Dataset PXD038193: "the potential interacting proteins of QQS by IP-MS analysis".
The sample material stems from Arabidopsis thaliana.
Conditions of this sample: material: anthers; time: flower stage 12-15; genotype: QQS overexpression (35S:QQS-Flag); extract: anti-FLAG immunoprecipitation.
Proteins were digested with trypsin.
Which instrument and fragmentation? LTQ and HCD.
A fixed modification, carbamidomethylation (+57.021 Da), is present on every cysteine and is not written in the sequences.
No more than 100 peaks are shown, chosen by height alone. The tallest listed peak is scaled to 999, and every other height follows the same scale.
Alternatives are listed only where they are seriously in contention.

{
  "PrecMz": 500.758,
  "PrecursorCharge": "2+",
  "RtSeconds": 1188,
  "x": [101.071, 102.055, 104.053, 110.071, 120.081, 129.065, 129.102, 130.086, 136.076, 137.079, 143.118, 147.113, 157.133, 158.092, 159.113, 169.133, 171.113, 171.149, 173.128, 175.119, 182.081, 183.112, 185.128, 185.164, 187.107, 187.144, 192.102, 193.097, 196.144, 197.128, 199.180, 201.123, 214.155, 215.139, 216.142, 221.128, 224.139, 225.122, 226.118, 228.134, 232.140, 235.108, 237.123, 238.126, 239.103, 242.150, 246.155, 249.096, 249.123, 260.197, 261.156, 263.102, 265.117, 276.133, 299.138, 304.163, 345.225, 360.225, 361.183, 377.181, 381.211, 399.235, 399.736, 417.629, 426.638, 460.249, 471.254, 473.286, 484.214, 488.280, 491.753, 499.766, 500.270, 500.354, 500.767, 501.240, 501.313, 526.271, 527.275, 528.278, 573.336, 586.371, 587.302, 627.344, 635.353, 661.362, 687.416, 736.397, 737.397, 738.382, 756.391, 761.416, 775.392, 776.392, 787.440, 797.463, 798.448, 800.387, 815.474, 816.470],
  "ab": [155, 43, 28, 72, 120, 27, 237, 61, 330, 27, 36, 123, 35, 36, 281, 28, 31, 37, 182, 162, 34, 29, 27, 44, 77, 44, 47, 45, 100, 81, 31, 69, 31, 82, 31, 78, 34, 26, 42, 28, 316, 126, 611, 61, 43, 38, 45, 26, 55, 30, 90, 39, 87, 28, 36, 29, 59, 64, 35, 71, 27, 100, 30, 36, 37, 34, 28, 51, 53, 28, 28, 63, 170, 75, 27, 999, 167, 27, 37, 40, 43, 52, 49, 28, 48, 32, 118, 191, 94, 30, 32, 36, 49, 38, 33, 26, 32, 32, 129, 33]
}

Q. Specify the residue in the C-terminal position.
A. K, that is, lysine.

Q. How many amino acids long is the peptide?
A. Number of residues: 8.

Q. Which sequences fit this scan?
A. TYTFQVNK
Posterior probability: 99%
Next best: nothing close

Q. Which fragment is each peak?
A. y1 147.11 | y2 261.16 | y3 360.23 | y4 488.28 | y5 635.35 | y6 736.40 | b2 265.12 | y1-H2O 129.10 | y1-NH3 130.09 | y4-NH3 471.25 | a2 237.12 | precursor-H2O 2+ 491.75 | int TFQ 377.18 | immonium Q 101.07 | immonium F 120.08 | immonium Y 136.08 | immonium Y isotope 137.08 | a2 isotope 238.13 | y6 isotope 737.40

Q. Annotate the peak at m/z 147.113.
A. m/z 147.113 is due to y1, that is, the last residue (K), charge 1+.